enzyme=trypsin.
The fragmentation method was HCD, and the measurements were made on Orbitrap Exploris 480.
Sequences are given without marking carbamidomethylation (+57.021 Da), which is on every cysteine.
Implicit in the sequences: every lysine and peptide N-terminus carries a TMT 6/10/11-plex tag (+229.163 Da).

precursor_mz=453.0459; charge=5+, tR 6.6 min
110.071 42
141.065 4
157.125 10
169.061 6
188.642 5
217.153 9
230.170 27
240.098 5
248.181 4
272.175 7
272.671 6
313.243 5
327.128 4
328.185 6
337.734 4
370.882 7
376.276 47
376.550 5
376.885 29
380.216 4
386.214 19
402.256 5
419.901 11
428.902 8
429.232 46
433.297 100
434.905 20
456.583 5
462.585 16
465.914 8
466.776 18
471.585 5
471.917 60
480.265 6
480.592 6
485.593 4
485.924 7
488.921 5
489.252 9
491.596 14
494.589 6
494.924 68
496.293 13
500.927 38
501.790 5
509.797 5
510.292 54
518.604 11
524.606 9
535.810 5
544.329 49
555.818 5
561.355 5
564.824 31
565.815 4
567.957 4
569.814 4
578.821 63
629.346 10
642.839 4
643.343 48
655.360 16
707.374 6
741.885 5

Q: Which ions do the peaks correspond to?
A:
376.28 → y1
188.64 → y1^2
433.30 → y2
217.15 → y2^2
561.36 → y3
337.73 → b2^2
402.26 → b3^2
466.78 → b4^2
510.29 → b5^2
578.82 → b6^2
386.21 → b6^3
643.34 → b7^2
429.23 → b7^3
707.37 → b8^2
471.92 → b8^3
500.93 → b9^3
524.61 → b10^3
544.33 → y3-NH3
272.67 → y3-NH3^2
569.81 → b6-H2O^2
741.89 → b9-H2O^2
110.07 → H immonium
230.17 → whole tag

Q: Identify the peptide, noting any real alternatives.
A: SKEESHEQSAEQGK (very strong)

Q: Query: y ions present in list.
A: y1, y2 and y3.

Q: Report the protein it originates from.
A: SPARC-like protein 1 (SPARCL1, Q14515), residues 76 to 89.